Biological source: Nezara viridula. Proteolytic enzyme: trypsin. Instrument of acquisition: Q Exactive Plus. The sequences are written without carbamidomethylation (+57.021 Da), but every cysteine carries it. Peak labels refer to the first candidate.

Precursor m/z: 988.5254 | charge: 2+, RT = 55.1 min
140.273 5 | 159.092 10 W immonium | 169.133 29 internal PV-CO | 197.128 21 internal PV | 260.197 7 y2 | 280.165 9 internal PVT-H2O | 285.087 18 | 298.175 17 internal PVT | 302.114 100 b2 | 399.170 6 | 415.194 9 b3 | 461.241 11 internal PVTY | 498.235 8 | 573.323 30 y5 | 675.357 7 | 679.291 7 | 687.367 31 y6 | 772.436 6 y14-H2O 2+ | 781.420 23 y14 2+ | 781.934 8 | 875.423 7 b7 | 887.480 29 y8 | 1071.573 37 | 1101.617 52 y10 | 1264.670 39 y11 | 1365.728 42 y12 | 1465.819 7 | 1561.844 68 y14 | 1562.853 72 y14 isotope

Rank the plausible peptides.
- WDIPVTYITSINPSEIK	99%

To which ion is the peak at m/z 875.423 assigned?
At m/z 875.423 the ion is b7, which denotes the first 7 residues (WDIPVTY), charge 1+.

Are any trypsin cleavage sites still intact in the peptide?
There are none.

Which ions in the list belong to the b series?
b2, b3 and b7.

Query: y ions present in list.
y2, y5, y6, y8, y10, y11, y12 and y14.